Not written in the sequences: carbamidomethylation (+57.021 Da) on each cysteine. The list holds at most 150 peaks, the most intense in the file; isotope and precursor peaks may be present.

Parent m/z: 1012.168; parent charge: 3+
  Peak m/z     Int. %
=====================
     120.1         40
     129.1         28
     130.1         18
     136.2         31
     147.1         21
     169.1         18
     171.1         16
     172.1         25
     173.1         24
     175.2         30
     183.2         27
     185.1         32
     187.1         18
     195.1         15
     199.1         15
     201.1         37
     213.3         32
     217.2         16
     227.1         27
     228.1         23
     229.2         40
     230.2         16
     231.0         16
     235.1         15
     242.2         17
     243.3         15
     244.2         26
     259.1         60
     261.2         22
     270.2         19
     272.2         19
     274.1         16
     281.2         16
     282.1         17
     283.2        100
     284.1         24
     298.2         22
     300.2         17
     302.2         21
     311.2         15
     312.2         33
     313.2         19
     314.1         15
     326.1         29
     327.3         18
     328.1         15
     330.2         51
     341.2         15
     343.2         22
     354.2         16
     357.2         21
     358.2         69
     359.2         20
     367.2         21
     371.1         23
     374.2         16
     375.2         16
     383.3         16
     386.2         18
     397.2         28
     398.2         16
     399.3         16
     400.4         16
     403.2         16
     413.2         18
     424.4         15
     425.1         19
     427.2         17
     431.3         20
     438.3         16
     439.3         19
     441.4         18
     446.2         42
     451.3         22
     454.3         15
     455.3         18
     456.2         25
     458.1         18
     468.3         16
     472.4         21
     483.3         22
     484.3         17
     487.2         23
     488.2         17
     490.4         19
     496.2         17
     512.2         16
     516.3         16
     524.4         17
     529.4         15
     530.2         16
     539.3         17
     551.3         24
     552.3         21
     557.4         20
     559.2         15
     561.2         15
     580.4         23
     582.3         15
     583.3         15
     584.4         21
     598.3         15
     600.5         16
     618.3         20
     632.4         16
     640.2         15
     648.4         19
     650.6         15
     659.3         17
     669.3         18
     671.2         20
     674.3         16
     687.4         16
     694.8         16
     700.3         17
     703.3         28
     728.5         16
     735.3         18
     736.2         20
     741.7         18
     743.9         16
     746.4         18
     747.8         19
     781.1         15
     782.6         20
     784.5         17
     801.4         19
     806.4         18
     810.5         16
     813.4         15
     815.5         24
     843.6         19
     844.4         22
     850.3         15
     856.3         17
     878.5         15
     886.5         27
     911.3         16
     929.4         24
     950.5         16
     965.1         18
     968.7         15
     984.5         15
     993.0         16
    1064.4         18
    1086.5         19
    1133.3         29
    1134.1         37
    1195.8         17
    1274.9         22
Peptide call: (pyro)-QM(ox)VEPGQPALNAIAEHFGSELIAADGTLR
Reliability: highly likely, 90%
Molecular formula: C132H208N36O44S
Theoretical neutral mass: 3033.4866 Da
Intensity explained: 15%
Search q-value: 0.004
Observed mass: 3033.482 Da
Peak assignments: 120.1 = F immonium | 175.2 = y1 | 259.1 = b2 | 330.2 = a3 | 358.2 = b3 | 359.2 = b3 13C | 446.2 = y4 | 487.2 = b4 | 561.2 = y5 | 584.4 = b5 | 632.4 = y6 | 703.3 = y7 | 743.9 = y14++ | 843.6 = b16++ | 1274.9 = y25++

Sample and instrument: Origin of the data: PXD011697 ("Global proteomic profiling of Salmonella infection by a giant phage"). The sample was taken from Salmonella phage SPN3US. Sample details: material: cells; medium: M9CA medium with glucose. enzyme=trypsin. Instrument: Orbitrap Fusion Lumos. Fragment masses are of low resolution, good to about 0.5 m/z.